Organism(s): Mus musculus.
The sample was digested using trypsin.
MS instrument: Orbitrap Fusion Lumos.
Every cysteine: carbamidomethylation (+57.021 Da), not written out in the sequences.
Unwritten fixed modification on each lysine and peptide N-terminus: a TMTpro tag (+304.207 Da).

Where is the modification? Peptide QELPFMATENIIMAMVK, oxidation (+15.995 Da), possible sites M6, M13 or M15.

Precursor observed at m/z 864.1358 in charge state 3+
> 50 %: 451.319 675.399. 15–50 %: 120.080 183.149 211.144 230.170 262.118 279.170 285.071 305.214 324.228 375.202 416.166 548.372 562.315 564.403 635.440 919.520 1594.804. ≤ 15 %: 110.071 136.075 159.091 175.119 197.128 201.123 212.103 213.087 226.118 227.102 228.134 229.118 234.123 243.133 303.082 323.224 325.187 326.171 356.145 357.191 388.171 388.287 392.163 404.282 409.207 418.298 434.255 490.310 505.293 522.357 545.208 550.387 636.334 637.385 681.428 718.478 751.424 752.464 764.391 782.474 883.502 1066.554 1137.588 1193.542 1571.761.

For b6 at 1066.554, b7 at 1137.588 and b11 at 1594.804, M6 gives a match and placement on M13 gives none. It is M6, and not M15, that fits y3 at 681.428, b6 at 1066.554 and b11 at 1594.804. site: M6 | peptide: QELPFM[Oxidation]ATENIIMAMVK.

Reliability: 0.98
Marked peaks:
  451.319 y1
  550.387 y2
  681.428 y3
  752.464 y4
  883.502 y5
  562.315 b2
  675.399 b3
  919.520 b5
  1066.554 b6
  1137.588 b7
  1594.804 b11
  392.163 internal PFM[Oxidation]
  120.080 immonium F
  305.214 whole tag